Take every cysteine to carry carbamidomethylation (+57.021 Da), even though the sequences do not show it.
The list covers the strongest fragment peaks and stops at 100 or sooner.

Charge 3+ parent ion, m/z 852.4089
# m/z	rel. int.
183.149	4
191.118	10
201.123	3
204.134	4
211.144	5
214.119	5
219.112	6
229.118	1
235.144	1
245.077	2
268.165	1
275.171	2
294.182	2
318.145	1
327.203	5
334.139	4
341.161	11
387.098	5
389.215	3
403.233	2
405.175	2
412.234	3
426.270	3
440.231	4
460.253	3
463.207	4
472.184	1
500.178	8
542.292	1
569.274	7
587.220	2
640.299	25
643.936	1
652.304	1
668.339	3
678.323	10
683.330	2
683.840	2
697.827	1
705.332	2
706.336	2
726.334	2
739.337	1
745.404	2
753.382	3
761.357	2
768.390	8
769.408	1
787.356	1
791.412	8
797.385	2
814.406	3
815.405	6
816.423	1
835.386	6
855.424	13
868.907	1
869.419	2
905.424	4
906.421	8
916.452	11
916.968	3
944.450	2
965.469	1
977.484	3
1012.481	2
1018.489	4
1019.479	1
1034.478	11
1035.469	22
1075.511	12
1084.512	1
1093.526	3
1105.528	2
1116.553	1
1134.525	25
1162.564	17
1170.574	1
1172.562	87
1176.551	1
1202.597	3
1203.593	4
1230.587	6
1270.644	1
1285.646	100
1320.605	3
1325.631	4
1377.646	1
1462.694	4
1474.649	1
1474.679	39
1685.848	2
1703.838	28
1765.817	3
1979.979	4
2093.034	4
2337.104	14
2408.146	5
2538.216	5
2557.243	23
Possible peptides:
1) FADENFKLQHYGAGWLSMANAGK [99%]
Mods: none; Monoisotopic mass: 2554.2063 Da; Precursor error: -0.6 ppm; Explained intensity: 23%; Bond coverage: 17 of 22; Residues whose order the peaks leave open: N5-K7, G12-A13, S17-M18, G22-K23
Peak annotations: 204.134 y2+, 275.171 y3+, 389.215 y4+, 460.253 y5+, 678.323 y7+, 791.412 y8+, 977.484 y9+, 1162.564 y12+, 1325.631 y13+, 1462.694 y14+, 1703.838 y16+, 2093.034 y19+, 2337.104 y21+, 2408.146 y22+, 219.112 b2+, 334.139 b3+, 965.469 b8+, 1093.526 b9+, 1230.587 b10+, 761.357 b13++, 1176.551 b21++, 787.356 y15-NH3++, 1075.511 b9-H2O+, 191.118 a2+, 1202.597 a10+

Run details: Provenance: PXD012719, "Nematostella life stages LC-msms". Sampled organism(s): Nematostella vectensis. For digestion, trypsin was used. Instrument = Q Exactive. Multiply charged fragments may be listed at their singly charged m/z, since the data were charge-deconvoluted.